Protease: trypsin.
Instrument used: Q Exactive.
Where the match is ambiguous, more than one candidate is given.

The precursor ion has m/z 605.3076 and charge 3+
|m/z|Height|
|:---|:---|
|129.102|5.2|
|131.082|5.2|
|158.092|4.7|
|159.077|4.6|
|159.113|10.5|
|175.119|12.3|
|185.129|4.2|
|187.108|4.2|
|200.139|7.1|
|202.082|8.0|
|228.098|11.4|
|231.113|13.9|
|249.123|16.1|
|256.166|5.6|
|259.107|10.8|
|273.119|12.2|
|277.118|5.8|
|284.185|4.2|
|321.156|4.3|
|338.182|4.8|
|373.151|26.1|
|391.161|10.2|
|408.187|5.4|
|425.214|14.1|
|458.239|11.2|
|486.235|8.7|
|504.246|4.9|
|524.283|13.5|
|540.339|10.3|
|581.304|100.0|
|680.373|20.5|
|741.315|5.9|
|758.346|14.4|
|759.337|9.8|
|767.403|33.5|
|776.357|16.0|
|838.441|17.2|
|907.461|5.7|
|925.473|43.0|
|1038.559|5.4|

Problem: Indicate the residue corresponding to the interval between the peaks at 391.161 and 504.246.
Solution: That is a gap of 113.085, so it matches leucine or isoleucine (L/I) (residue mass 113.084).

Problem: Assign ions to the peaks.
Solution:
175.119 → y(1)
338.182 → y(2)
425.214 → y(3)
524.283 → y(4)
581.304 → y(5)
680.373 → y(6)
767.403 → y(7)
838.441 → y(8)
925.473 → y(9)
1038.559 → y(10)
277.118 → b(2)
391.161 → b(3)
504.246 → b(4)
776.357 → b(7)
158.092 → y(1)-NH3
321.156 → y(2)-NH3
408.187 → y(3)-NH3
907.461 → y(9)-H2O
259.107 → b(2)-H2O
373.151 → b(3)-H2O
486.235 → b(4)-H2O
758.346 → b(7)-H2O
759.337 → b(7)-NH3
249.123 → a(2)
131.082 → internal SA-CO
159.077 → internal SA
159.113 → internal SV-CO
185.129 → internal AL
187.108 → internal SV
202.082 → internal SN
256.166 → internal VGV
273.119 → internal SNA

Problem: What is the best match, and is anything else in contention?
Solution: EFNISNALSASVGVSYR, confident